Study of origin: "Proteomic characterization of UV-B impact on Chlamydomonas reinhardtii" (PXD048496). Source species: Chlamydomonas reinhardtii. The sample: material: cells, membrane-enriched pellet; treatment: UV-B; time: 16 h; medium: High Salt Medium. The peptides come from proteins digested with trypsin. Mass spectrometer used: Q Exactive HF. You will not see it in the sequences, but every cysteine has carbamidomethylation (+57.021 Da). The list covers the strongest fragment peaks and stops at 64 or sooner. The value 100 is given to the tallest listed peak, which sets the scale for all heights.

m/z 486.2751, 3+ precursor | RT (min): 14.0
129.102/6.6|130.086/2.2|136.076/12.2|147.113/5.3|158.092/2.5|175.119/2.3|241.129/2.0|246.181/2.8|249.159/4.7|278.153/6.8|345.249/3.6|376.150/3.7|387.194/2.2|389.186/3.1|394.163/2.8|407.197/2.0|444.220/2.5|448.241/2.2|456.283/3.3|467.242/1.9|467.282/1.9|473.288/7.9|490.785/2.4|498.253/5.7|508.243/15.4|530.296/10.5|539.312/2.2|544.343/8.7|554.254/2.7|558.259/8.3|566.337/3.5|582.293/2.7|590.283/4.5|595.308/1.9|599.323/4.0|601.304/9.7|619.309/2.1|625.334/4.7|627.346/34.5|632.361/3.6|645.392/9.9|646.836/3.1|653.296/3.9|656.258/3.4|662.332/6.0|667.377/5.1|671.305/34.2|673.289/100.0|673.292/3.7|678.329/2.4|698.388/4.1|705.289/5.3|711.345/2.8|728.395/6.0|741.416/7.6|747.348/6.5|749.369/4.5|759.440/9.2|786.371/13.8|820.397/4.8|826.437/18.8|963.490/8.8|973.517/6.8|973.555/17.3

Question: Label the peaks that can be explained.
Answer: y(6) (645.392), y(7) (759.440), y(5) (544.343), y(7)-H2O (741.416), y(9) (973.517), y(1)-H2O (129.102), y(1) (147.113), b(7) (698.388), b(6) (599.323), y(3) (345.249), y(4)-NH3 (456.283), y(2) (246.181), b(6)-NH3 (582.293), a(2) (158.092), y(1)-NH3 (130.086), b(9)-H2O^2+ (448.241)

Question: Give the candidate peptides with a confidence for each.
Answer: NAGKLDVNTAQVVK, confident
Probably co-isolated: TREGNDLYTEMK (3+, m/z 486.23): y(2) (278.153), y(3) (407.197), b(4) (444.220), y(4) (508.243), b(5) (558.259), y(5) (671.305), b(6) (673.289), b(7) (786.371)